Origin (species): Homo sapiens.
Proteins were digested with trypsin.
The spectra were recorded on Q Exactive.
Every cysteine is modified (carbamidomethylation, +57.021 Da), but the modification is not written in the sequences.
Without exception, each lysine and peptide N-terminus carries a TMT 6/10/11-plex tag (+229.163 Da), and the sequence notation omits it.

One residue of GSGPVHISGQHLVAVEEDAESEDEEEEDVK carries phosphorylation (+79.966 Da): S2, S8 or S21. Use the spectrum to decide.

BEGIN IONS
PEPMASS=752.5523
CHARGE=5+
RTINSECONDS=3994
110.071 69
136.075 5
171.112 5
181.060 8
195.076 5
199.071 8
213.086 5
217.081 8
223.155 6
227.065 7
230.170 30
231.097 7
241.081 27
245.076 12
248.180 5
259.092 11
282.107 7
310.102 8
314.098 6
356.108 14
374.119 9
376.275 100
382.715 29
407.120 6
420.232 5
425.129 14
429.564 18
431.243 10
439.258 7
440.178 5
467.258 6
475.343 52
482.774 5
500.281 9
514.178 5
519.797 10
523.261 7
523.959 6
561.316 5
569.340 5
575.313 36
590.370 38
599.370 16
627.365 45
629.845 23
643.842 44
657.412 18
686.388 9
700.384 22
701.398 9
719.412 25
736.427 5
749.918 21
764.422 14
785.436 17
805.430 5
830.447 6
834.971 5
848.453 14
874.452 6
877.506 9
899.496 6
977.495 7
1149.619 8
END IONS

Ion evidence (b10²⁺ at 575.313, b11²⁺ at 643.842 and b12²⁺ at 700.384) fits S21, not S8. The fragment evidence, b10²⁺ at 575.313, b5 at 627.365 and b11²⁺ at 643.842, agrees with S21 but not with S2. GSGPVHISGQHLVAVEEDAES(ph)EDEEEEDVK, modified at S21.

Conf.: confident, 99%
Assigned peaks: imm. H at 110.071, VA internal at 171.112, ED-CO internal at 217.081, ED-H2O internal at 227.065, cleaved tag at 230.170, EE-CO internal at 231.097, EE-H2O internal at 241.081, ED internal at 245.076, EE internal at 259.092, EED-H2O internal at 356.108, EED internal at 374.119, y1 at 376.275, b6²⁺ at 382.715, b11³⁺ at 429.564, b3 at 431.243, b7²⁺ at 439.258, b12³⁺ at 467.258, y2 at 475.343, b8²⁺ at 482.774, b13³⁺ at 500.281, b14³⁺ at 523.959, b10²⁺ at 575.313, y3 at 590.370, a5 at 599.370, b5 at 627.365, b11²⁺ at 643.842, b12²⁺ at 700.384, y4-H2O at 701.398, y4 at 719.412, a6 at 736.427, b13²⁺ at 749.918, b6 at 764.422, b14²⁺ at 785.436, y5-H2O at 830.447, b15²⁺ at 834.971, y5 at 848.453, b7 at 877.506, b16²⁺ at 899.496, y6 at 977.495, b10 at 1149.619